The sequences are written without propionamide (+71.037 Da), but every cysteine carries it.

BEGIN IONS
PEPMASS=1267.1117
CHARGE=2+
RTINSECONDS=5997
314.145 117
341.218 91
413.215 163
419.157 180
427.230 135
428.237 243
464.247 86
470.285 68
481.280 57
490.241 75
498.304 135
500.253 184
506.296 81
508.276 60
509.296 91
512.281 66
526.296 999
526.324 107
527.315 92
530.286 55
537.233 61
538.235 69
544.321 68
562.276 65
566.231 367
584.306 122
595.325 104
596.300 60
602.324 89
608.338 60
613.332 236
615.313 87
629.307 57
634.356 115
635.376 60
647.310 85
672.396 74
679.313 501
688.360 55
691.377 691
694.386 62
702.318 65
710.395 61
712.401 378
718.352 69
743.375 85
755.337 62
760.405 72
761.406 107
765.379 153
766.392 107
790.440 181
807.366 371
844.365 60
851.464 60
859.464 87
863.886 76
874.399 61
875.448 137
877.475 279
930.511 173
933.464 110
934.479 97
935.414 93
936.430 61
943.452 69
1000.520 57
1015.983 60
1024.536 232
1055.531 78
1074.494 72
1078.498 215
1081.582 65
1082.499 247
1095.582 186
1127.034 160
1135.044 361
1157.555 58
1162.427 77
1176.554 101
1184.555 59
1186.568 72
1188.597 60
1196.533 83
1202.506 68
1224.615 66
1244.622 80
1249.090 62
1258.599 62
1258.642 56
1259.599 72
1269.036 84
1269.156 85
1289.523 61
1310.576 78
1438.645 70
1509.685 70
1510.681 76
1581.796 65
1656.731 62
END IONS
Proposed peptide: M(+15.99)AAEFIQQFNNQAFSVGQQLVF
Certainty: 0.99
Precursor error: -0.7 ppm
Intensity explained: 39%
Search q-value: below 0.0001
Protein: Vesicle-fusing ATPase (NSF, P46459)
Position in protein: 117-138
Neutral mass: 2532.209 Da
Peptide ends: one end was not made by the enzyme
What each peak is:
314.145	int. NQA
341.218	int. QLV
413.215	int. VGQQ
419.157	b4
427.230	int. GQQL
506.296	y4
538.235	a5
566.231	b5
615.313	b6-CH4SO
634.356	y5
679.313	b6
691.377	y6
743.375	b7-CH4SO
790.440	y7
807.366	b7
859.464	y8-H2O
877.475	y8
935.414	b8
1024.536	y9
1082.499	b9
1095.582	y10
1196.533	b10
1258.599	p-NH3++
1310.576	b11
1438.645	b12
1509.685	b13
1510.681	b13 isotope
1581.796	y14-NH3
1656.731	b14

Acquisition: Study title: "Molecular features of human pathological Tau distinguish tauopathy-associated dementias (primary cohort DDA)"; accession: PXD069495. Species sampled: Homo sapiens. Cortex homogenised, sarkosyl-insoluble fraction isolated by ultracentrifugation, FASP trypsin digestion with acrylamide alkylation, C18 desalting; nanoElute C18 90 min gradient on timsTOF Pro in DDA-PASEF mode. Proteins were digested with trypsin. The peptides were measured on timsTOF Pro.